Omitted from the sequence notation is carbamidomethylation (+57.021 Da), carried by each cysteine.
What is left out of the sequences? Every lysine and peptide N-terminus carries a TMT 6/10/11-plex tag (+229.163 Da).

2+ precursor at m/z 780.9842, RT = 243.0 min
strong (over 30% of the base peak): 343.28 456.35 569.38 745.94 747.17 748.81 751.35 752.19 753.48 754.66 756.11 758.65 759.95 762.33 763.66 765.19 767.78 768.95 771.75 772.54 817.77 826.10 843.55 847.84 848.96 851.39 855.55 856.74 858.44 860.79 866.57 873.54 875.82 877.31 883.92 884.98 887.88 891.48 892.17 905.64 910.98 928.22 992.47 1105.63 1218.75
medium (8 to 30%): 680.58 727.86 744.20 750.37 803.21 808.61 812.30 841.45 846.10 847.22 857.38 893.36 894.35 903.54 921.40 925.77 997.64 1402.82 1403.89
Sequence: LLLTTILQNFR
P(correct): 99%
Alternatives: none
Modifications: only the fixed ones; Calculated monoisotopic mass: 1559.9602 Da; Intensity explained: 24%; Cleavage: one end was not made by the enzyme; Order taken from the database: T5-L7, Q8-R11
Peak labels: 343.28 (b1) | 456.35 (b2) | 569.38 (b3) | 753.48 (b5-H2O) | 771.75 (precursor-H2O 2+) | 866.57 (b6-H2O) | 891.48 (y7) | 992.47 (y8) | 997.64 (b7) | 1105.63 (y9) | 1218.75 (y10)

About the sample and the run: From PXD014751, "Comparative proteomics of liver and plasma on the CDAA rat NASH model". The sample was prepared from Rattus norvegicus. Recorded for this sample: strain: Han Wistar (RjHan:WI); time: 12 weeks on diet; diet: CDAA and CSAA animals mixed in one TMT plex. The peptides come from proteins digested with trypsin. Instrument and fragmentation method: Orbitrap Fusion Lumos, CID. Fragment m/z values are accurate only to about 0.5.